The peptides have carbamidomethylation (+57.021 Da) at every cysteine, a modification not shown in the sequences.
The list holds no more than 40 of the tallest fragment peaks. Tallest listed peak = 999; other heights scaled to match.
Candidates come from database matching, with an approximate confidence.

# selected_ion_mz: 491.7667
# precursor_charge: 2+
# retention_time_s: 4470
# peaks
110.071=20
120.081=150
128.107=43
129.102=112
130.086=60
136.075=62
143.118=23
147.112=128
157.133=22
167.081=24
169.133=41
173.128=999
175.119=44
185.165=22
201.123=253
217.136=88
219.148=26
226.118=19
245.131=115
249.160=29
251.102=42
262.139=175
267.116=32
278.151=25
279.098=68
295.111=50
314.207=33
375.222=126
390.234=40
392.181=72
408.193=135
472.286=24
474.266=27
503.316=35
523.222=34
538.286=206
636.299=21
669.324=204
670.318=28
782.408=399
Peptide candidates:
1. SIIMYLDK [secure, 99%]
Formula: C45H75N9O13S; Theoretical neutral mass: 981.5205 Da; Matched intensity: 81%; Backbone bonds with an ion: 6 of 7; Species: Marchantia polymorpha; Measured neutral mass: 981.519 Da; Stretches of unproven order: S1-I2
Annotation: y1 (147.112), y2 (262.139), y3 (375.222), y4 (538.286), y5 (669.324), y6 (782.408), b2 (201.123), b3 (314.207), y1-H2O (129.102), y1-NH3 (130.086), a2 (173.128), int. IM-CO (217.136), int. IM (245.131), int. MY-CO (267.116), int. MY (295.111), int. YLD (392.181), int. IMY (408.193), int. MYLD (523.222), immonium Y (136.075)

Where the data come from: Taxonomy: Marchantia polymorpha. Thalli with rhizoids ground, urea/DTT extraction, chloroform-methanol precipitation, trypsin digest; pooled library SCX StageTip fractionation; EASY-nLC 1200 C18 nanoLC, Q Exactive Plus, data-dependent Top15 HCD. Conditions of this sample: run type: fraction series; material: thallus with rhizoids; pooled conditions: Tak-1, Tak-2, Mpfer-1, Mpmri-1; extract: strong cation exchange fractionation; fraction: SCX fraction 6. The proteins had been digested by trypsin. Fragmentation: HCD; instrument: Q Exactive Plus.